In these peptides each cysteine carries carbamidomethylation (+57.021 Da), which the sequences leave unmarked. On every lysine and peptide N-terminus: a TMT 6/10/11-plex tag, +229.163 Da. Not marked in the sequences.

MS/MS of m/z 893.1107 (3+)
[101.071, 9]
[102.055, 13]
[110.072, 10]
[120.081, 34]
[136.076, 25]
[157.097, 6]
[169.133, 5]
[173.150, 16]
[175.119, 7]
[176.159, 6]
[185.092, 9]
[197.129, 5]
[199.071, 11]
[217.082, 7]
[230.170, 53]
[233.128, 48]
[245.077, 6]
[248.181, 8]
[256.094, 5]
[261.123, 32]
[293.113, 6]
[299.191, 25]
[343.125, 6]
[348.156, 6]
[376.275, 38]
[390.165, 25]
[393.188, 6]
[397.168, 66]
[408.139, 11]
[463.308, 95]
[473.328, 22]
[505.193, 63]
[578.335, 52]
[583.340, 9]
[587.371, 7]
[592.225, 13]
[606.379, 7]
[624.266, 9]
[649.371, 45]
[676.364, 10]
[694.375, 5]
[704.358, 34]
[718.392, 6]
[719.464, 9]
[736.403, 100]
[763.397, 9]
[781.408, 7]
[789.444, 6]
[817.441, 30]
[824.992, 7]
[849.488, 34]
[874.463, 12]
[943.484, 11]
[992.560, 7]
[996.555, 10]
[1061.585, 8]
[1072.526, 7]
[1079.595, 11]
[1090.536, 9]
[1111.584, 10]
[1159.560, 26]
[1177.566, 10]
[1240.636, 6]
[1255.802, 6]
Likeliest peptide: S[+79.9663]PPLLGSESPYEDFLSADSK [secure, 99%]
Mods: phosphorylation on S1
Molecular formula: C111[13C]8H184N23[15N]2O42P
Matched intensity: 83%
Cleavages seen: 15 of 19
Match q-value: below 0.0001
Precursor neutral mass: 2676.310 Da
Peak annotations: {"immonium E": 102.055, "immonium F": 120.081, "immonium Y": 136.076, "internal-SP-CO": 157.097, "internal-SP": 185.092, "internal-SE-H2O": 199.071, "internal-SE": 217.082, "tag ion": 230.170, "internal-PY-CO": 233.128, "internal-ED": 245.077, "internal-PY": 261.123, "internal-YE": 293.113, "internal-SPY": 348.156, "y1": 376.275, "internal-PYE": 390.165, "b1": 397.168, "internal-YED": 408.139, "y2": 463.308, "internal-PYED": 505.193, "y3": 578.335, "b4-H3PO4": 606.379, "y4": 649.371, "a4": 676.364, "b4": 704.358, "y5-H2O": 718.392, "b5-H3PO4": 719.464, "y5": 736.403, "a5": 789.444, "b5": 817.441, "y6": 849.488, "b6": 874.463, "b7-H2O": 943.484, "b8-H3PO4": 992.560, "y7": 996.555, "b8-H2O": 1072.526, "b9-H3PO4": 1079.595, "b8": 1090.536, "y8": 1111.584, "b9-H2O": 1159.560, "b9": 1177.566, "y9": 1240.636}

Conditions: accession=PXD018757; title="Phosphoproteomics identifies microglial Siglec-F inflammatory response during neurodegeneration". Sample from Mus musculus. Experimental condition: method: TMT labelled, phosphopeptide enrichment, LC-MS/MS. Cleavage enzyme: trypsin. Fragmentation: HCD.